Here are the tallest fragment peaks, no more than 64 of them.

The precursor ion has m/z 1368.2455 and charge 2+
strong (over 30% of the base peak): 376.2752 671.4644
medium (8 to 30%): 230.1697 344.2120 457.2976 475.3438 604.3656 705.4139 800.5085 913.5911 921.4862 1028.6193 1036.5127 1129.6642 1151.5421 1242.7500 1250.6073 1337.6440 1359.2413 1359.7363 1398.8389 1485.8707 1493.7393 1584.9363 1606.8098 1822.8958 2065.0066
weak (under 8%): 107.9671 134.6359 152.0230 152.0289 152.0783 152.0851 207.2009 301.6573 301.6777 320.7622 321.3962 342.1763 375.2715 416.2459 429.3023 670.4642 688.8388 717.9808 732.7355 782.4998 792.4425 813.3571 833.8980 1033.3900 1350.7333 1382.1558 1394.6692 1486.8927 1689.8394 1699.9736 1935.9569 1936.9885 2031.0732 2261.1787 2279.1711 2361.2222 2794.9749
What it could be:
1. [TMT6plex]-NIFTSEDDVSGVITDIEPVVK[TMT6plex]	confident
Modified residues: a TMT 6/10/11-plex tag on the N-terminus and a TMT 6/10/11-plex tag on K21 | Chemical formula: C116[13C]8H201N25[15N]2O41 | Cleavages seen: 19 of 20 | Order taken from the database: P18-V19
Matched peaks:
whole tag	230.17
b1	344.21
y1	376.28
a2	429.30
b2	457.30
y2	475.34
b3	604.37
y4	671.46
b4	705.41
y5-H2O	782.50
b5	792.44
y5	800.51
y6	913.59
b6	921.49
y7	1028.62
b7	1036.51
y8	1129.66
b8	1151.54
y9	1242.75
b9	1250.61
b10	1337.64
precursor-H2O++	1359.24
precursor-NH3++	1359.74
b11	1394.67
y11	1398.84
y12	1485.87
b12	1493.74
y13	1584.94
b13	1606.81
b14-H2O	1689.84
y14	1699.97
b15	1822.90
b16	1935.96
y17	2031.07
b17	2065.01
y19	2279.17

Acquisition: Organism: Oceanidesulfovibrio marinus. Proteolysis was carried out with trypsin. Fragmentation was carried out by HCD, with Q Exactive Plus as the instrument.